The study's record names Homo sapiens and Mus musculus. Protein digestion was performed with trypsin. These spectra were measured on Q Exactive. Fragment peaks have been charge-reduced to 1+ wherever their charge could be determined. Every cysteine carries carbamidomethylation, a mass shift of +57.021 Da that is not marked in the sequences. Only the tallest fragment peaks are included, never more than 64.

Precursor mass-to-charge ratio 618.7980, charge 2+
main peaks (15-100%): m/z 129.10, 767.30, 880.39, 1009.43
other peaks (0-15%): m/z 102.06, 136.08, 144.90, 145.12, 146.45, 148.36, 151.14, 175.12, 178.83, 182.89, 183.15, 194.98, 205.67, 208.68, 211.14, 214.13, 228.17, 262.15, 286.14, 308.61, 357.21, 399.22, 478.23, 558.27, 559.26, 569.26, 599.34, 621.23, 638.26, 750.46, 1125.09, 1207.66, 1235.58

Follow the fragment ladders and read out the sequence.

Given a precursor m/z of 618.7980 and a charge of 2+, the neutral mass equals 1235.581 Da.

y series, read from the C-terminus, beginning at water plus a proton (19.018):
y1 175.12: +156.10 = R
y2 262.15: +87.03 = S
y4 478.23: +216.08 = possibly D + T, or E + S (order not shown)
y5 638.26: +160.03 = C(+57.02)
y6 767.30: +129.04 = E
y7 880.39: +113.09 = L/I
y8 1009.43: +129.04 = E
From the last y ion to the intact peptide (MH+): 227.16 = possibly K + V (order not shown)

Starting from a proton (1.007), the b series reads from the N-terminus:
b2 228.17: +227.16 = possibly K + V (order not shown)
b3 357.21: +129.04 = E
b5 599.34: +242.13 = possibly E + L/I, or K + N (order not shown)

Together the steps give <gap 227.16>ELEC<gap 216.08>SR, with each open stretch written as its mass. I and L are not distinguished.

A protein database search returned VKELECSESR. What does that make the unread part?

VK weighs 227.163, for the gap of 227.16.
SE weighs 216.075, for the gap of 216.08.
Whole peptide: calculated 1235.582 Da, measured 1235.581.

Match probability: 99%
What each peak is:
y8 1009.43
y7 880.39
y6 767.30
y5 638.26
b2 228.17
y1 175.12
b3 357.21
y9^2+ 569.26
y2 262.15
y4 478.23
y5-NH3 621.23
imm. E 102.06
b5 599.34
b2-NH3 211.14